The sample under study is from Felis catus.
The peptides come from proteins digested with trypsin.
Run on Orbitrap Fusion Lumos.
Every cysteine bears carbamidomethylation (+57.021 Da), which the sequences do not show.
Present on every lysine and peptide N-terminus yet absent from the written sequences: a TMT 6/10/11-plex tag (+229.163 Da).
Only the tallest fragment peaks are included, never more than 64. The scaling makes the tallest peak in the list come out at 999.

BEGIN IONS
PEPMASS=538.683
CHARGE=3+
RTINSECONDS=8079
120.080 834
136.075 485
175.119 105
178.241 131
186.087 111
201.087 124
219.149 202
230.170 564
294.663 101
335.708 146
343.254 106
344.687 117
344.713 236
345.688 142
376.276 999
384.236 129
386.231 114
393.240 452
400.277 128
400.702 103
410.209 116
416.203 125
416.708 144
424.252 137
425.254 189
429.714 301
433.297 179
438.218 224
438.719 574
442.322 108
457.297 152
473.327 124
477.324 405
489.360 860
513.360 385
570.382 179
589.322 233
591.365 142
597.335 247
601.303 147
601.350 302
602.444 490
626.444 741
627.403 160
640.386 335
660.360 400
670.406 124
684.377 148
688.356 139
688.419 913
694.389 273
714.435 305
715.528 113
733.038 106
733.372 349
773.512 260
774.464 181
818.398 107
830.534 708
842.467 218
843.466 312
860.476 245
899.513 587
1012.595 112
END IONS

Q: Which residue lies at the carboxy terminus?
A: Lysine, K.

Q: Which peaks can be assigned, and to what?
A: 376.28 [y1], 489.36 [y2], 602.44 [y3], 715.53 [y4], 343.25 [b1], 457.30 [b2], 601.35 [b4], 714.44 [b5], 899.51 [b7], 1012.60 [b8], 230.17 [intact tag]

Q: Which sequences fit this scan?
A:
  LNSGLGQLILK: 99%

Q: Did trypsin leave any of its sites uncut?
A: No site was missed.

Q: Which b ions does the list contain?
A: b1, b2, b4, b5, b7 and b8.

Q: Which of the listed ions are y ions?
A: y1, y2, y3 and y4.